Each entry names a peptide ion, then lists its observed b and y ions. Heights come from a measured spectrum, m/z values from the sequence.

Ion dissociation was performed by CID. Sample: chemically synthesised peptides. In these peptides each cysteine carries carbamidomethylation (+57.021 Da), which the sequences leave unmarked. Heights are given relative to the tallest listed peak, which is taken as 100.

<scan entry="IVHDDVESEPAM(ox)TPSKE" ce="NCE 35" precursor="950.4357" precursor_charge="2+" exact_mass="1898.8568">
<data>
<pt mz="1687.712" y="1" ann="y(15)"/>
<pt mz="1624.716" y="2" ann="b(15)"/>
<pt mz="1550.653" y="17" ann="y(14)"/>
<pt mz="1440.631" y="17" ann="b(13)"/>
<pt mz="1435.626" y="10" ann="y(13)"/>
<pt mz="1339.583" y="17" ann="b(12)"/>
<pt mz="1320.599" y="10" ann="y(12)"/>
<pt mz="1221.530" y="28" ann="y(11)"/>
<pt mz="1192.548" y="5" ann="b(11)"/>
<pt mz="1121.511" y="2" ann="b(10)"/>
<pt mz="1092.488" y="28" ann="y(10)"/>
<pt mz="1024.458" y="66" ann="b(9)"/>
<pt mz="1005.456" y="10" ann="y(9)"/>
<pt mz="895.416" y="14" ann="b(8)"/>
<pt mz="893.894" y="9" ann="y(16)(2+)"/>
<pt mz="876.413" y="88" ann="y(8)"/>
<pt mz="844.359" y="100" ann="y(15)(2+)"/>
<pt mz="812.862" y="28" ann="b(15)(2+)"/>
<pt mz="808.384" y="29" ann="b(7)"/>
<pt mz="779.360" y="3" ann="y(7)"/>
<pt mz="769.346" y="1" ann="b(14)(2+)"/>
<pt mz="708.323" y="5" ann="y(6)"/>
<pt mz="679.341" y="21" ann="b(6)"/>
<pt mz="596.778" y="5" ann="b(11)(2+)"/>
<pt mz="580.273" y="13" ann="b(5)"/>
<pt mz="561.288" y="12" ann="y(5)"/>
<pt mz="465.246" y="5" ann="b(4)"/>
<pt mz="460.240" y="15" ann="y(4)"/>
<pt mz="363.187" y="1" ann="y(3)"/>
<pt mz="350.219" y="7" ann="b(3)"/>
<pt mz="276.155" y="2" ann="y(2)"/>
</data>
</scan>

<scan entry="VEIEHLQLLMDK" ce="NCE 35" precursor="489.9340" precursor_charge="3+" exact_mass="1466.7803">
<data>
<pt mz="747.407" y="1" ann="y(6)"/>
<pt mz="684.863" y="19" ann="y(11)(2+)"/>
<pt mz="620.342" y="100" ann="y(10)(2+)"/>
<pt mz="619.348" y="4" ann="y(5)"/>
<pt mz="608.304" y="1" ann="b(5)"/>
<pt mz="563.800" y="7" ann="y(9)(2+)"/>
<pt mz="506.264" y="2" ann="y(4)"/>
<pt mz="499.279" y="5" ann="y(8)(2+)"/>
<pt mz="471.245" y="6" ann="b(4)"/>
<pt mz="430.749" y="2" ann="y(7)(2+)"/>
<pt mz="425.227" y="1" ann="b(7)(2+)"/>
<pt mz="393.180" y="2" ann="y(3)"/>
<pt mz="229.118" y="11" ann="b(2)"/>
</data>
</scan>

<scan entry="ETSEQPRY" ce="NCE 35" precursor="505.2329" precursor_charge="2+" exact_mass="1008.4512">
<data>
<pt mz="779.368" y="8" ann="y(6)"/>
<pt mz="692.336" y="3" ann="y(5)"/>
<pt mz="575.231" y="4" ann="b(5)"/>
<pt mz="563.294" y="35" ann="y(4)"/>
<pt mz="447.172" y="3" ann="b(4)"/>
<pt mz="440.712" y="2" ann="y(7)(2+)"/>
<pt mz="435.235" y="100" ann="y(3)"/>
<pt mz="390.188" y="6" ann="y(6)(2+)"/>
<pt mz="346.672" y="2" ann="y(5)(2+)"/>
<pt mz="338.182" y="4" ann="y(2)"/>
<pt mz="282.150" y="2" ann="y(4)(2+)"/>
<pt mz="231.098" y="2" ann="b(2)"/>
<pt mz="182.081" y="3" ann="y(1)"/>
</data>
</scan>

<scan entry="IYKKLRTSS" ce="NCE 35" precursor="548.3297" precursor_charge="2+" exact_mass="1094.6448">
<data>
<pt mz="982.568" y="2" ann="y(8)"/>
<pt mz="819.505" y="52" ann="y(7)"/>
<pt mz="802.530" y="9" ann="b(6)"/>
<pt mz="691.410" y="100" ann="y(6)"/>
<pt mz="646.429" y="6" ann="b(5)"/>
<pt mz="563.315" y="67" ann="y(5)"/>
<pt mz="533.345" y="14" ann="b(4)"/>
<pt mz="495.808" y="40" ann="b(8)(2+)"/>
<pt mz="491.788" y="71" ann="y(8)(2+)"/>
<pt mz="452.292" y="8" ann="b(7)(2+)"/>
<pt mz="450.231" y="23" ann="y(4)"/>
<pt mz="410.256" y="95" ann="y(7)(2+)"/>
<pt mz="405.250" y="5" ann="b(3)"/>
<pt mz="401.769" y="21" ann="b(6)(2+)"/>
<pt mz="346.208" y="3" ann="y(6)(2+)"/>
<pt mz="294.130" y="2" ann="y(3)"/>
<pt mz="277.155" y="10" ann="b(2)"/>
</data>
</scan>

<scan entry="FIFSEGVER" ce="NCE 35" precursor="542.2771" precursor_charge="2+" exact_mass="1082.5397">
<data>
<pt mz="909.435" y="1" ann="b(8)"/>
<pt mz="823.394" y="100" ann="y(7)"/>
<pt mz="780.393" y="1" ann="b(7)"/>
<pt mz="681.324" y="2" ann="b(6)"/>
<pt mz="676.326" y="18" ann="y(6)"/>
<pt mz="624.303" y="5" ann="b(5)"/>
<pt mz="589.294" y="7" ann="y(5)"/>
<pt mz="495.260" y="3" ann="b(4)"/>
<pt mz="460.251" y="16" ann="y(4)"/>
<pt mz="412.201" y="9" ann="y(7)(2+)"/>
<pt mz="408.228" y="7" ann="b(3)"/>
<pt mz="403.230" y="3" ann="y(3)"/>
<pt mz="304.162" y="4" ann="y(2)"/>
<pt mz="261.160" y="29" ann="b(2)"/>
<pt mz="175.119" y="1" ann="y(1)"/>
</data>
</scan>

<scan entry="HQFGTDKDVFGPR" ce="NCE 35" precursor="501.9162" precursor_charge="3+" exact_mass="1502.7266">
<data>
<pt mz="929.411" y="2" ann="b(8)"/>
<pt mz="818.452" y="3" ann="y(7)"/>
<pt mz="814.384" y="9" ann="b(7)"/>
<pt mz="690.357" y="63" ann="y(6)"/>
<pt mz="686.289" y="36" ann="b(6)"/>
<pt mz="683.841" y="41" ann="y(12)(2+)"/>
<pt mz="665.315" y="3" ann="b(12)(2+)"/>
<pt mz="619.812" y="78" ann="y(11)(2+)"/>
<pt mz="616.788" y="2" ann="b(11)(2+)"/>
<pt mz="588.278" y="10" ann="b(10)(2+)"/>
<pt mz="575.330" y="47" ann="y(5)"/>
<pt mz="571.262" y="8" ann="b(5)"/>
<pt mz="546.278" y="11" ann="y(10)(2+)"/>
<pt mz="517.767" y="3" ann="y(9)(2+)"/>
<pt mz="514.743" y="24" ann="b(9)(2+)"/>
<pt mz="476.262" y="100" ann="y(4)"/>
<pt mz="470.215" y="5" ann="b(4)"/>
<pt mz="467.243" y="3" ann="y(8)(2+)"/>
<pt mz="465.209" y="45" ann="b(8)(2+)"/>
<pt mz="413.193" y="6" ann="b(3)"/>
<pt mz="409.730" y="25" ann="y(7)(2+)"/>
<pt mz="407.696" y="2" ann="b(7)(2+)"/>
<pt mz="343.648" y="2" ann="b(6)(2+)"/>
<pt mz="329.193" y="31" ann="y(3)"/>
<pt mz="272.172" y="3" ann="y(2)"/>
<pt mz="266.125" y="24" ann="b(2)"/>
<pt mz="238.634" y="2" ann="y(4)(2+)"/>
<pt mz="175.119" y="2" ann="y(1)"/>
</data>
</scan>

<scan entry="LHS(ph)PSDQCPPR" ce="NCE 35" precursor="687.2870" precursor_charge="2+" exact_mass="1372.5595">
<data>
<pt mz="1199.455" y="2" ann="b(10)"/>
<pt mz="1123.424" y="34" ann="y(9)"/>
<pt mz="1102.402" y="2" ann="b(9)"/>
<pt mz="1005.350" y="17" ann="b(8)"/>
<pt mz="956.425" y="100" ann="y(8)"/>
<pt mz="859.373" y="8" ann="y(7)"/>
<pt mz="845.319" y="5" ann="b(7)"/>
<pt mz="772.341" y="6" ann="y(6)"/>
<pt mz="717.260" y="24" ann="b(6)"/>
<pt mz="657.314" y="53" ann="y(5)"/>
<pt mz="630.745" y="29" ann="y(10)(2+)"/>
<pt mz="602.233" y="4" ann="b(5)"/>
<pt mz="600.231" y="3" ann="b(10)(2+)"/>
<pt mz="562.216" y="4" ann="y(9)(2+)"/>
<pt mz="551.705" y="3" ann="b(9)(2+)"/>
<pt mz="529.255" y="12" ann="y(4)"/>
<pt mz="515.201" y="3" ann="b(4)"/>
<pt mz="503.178" y="2" ann="b(8)(2+)"/>
<pt mz="430.190" y="2" ann="y(7)(2+)"/>
<pt mz="418.149" y="18" ann="b(3)"/>
<pt mz="386.674" y="2" ann="y(6)(2+)"/>
<pt mz="369.224" y="22" ann="y(3)"/>
<pt mz="272.172" y="3" ann="y(2)"/>
<pt mz="251.150" y="46" ann="b(2)"/>
</data>
</scan>

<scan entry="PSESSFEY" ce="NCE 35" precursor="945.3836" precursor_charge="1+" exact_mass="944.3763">
<data>
<pt mz="848.331" y="3" ann="y(7)"/>
<pt mz="764.310" y="100" ann="b(7)"/>
<pt mz="761.299" y="3" ann="y(6)"/>
<pt mz="635.267" y="22" ann="b(6)"/>
<pt mz="632.256" y="7" ann="y(5)"/>
<pt mz="545.224" y="2" ann="y(4)"/>
<pt mz="488.199" y="9" ann="b(5)"/>
<pt mz="458.192" y="3" ann="y(3)"/>
<pt mz="401.167" y="18" ann="b(4)"/>
<pt mz="314.135" y="13" ann="b(3)"/>
</data>
</scan>

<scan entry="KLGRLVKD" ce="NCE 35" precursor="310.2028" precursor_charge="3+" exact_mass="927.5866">
<data>
<pt mz="400.753" y="100" ann="y(7)(2+)"/>
<pt mz="398.282" y="3" ann="b(7)(2+)"/>
<pt mz="344.211" y="26" ann="y(6)(2+)"/>
<pt mz="334.234" y="9" ann="b(6)(2+)"/>
<pt mz="299.208" y="27" ann="b(3)"/>
<pt mz="284.700" y="1" ann="b(5)(2+)"/>
<pt mz="134.045" y="6" ann="y(1)"/>
</data>
</scan>

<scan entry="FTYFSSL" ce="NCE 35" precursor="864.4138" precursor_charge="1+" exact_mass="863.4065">
<data>
<pt mz="733.319" y="84" ann="b(6)"/>
<pt mz="717.345" y="19" ann="y(6)"/>
<pt mz="646.287" y="72" ann="b(5)"/>
<pt mz="616.298" y="80" ann="y(5)"/>
<pt mz="559.255" y="100" ann="b(4)"/>
<pt mz="453.234" y="46" ann="y(4)"/>
<pt mz="412.187" y="32" ann="b(3)"/>
<pt mz="306.166" y="4" ann="y(3)"/>
</data>
</scan>

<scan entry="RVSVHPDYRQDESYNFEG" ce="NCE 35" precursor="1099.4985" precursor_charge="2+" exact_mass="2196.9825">
<data>
<pt mz="1619.661" y="5" ann="y(13)"/>
<pt mz="1407.581" y="100" ann="y(11)"/>
<pt mz="1353.666" y="8" ann="b(11)"/>
<pt mz="1244.518" y="2" ann="y(10)"/>
<pt mz="1110.580" y="2" ann="b(9)"/>
<pt mz="1061.983" y="21" ann="b(17)(2+)"/>
<pt mz="1021.448" y="4" ann="y(17)(2+)"/>
<pt mz="997.461" y="4" ann="b(16)(2+)"/>
<pt mz="971.914" y="1" ann="y(16)(2+)"/>
<pt mz="960.358" y="1" ann="y(8)"/>
<pt mz="954.479" y="2" ann="b(8)"/>
<pt mz="923.927" y="8" ann="b(15)(2+)"/>
<pt mz="878.864" y="6" ann="y(14)(2+)"/>
<pt mz="866.906" y="4" ann="b(14)(2+)"/>
<pt mz="845.331" y="3" ann="y(7)"/>
<pt mz="810.334" y="1" ann="y(13)(2+)"/>
<pt mz="791.416" y="96" ann="b(7)"/>
<pt mz="761.808" y="3" ann="y(12)(2+)"/>
<pt mz="741.858" y="12" ann="b(12)(2+)"/>
<pt mz="716.289" y="1" ann="y(6)"/>
<pt mz="677.337" y="31" ann="b(11)(2+)"/>
<pt mz="676.389" y="3" ann="b(6)"/>
<pt mz="619.823" y="3" ann="b(10)(2+)"/>
<pt mz="579.336" y="9" ann="b(5)"/>
<pt mz="555.794" y="15" ann="b(9)(2+)"/>
<pt mz="466.193" y="2" ann="y(4)"/>
<pt mz="442.277" y="4" ann="b(4)"/>
</data>
</scan>

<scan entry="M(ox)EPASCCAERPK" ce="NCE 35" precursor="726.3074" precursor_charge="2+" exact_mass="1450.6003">
<data>
<pt mz="1208.449" y="8" ann="b(10)"/>
<pt mz="1175.530" y="31" ann="y(10)"/>
<pt mz="1078.477" y="2" ann="y(9)"/>
<pt mz="1052.348" y="6" ann="b(9)"/>
<pt mz="1007.440" y="12" ann="y(8)"/>
<pt mz="923.306" y="1" ann="b(8)"/>
<pt mz="920.408" y="8" ann="y(7)"/>
<pt mz="852.268" y="2" ann="b(7)"/>
<pt mz="760.377" y="3" ann="y(6)"/>
<pt mz="692.238" y="1" ann="b(6)"/>
<pt mz="653.255" y="2" ann="b(11)(2+)"/>
<pt mz="604.728" y="2" ann="b(10)(2+)"/>
<pt mz="600.346" y="5" ann="y(5)"/>
<pt mz="588.268" y="100" ann="y(10)(2+)"/>
<pt mz="529.309" y="5" ann="y(4)"/>
<pt mz="504.223" y="5" ann="y(8)(2+)"/>
<pt mz="400.267" y="10" ann="y(3)"/>
<pt mz="374.138" y="1" ann="b(3)"/>
<pt mz="277.085" y="5" ann="b(2)"/>
<pt mz="244.166" y="5" ann="y(2)"/>
</data>
</scan>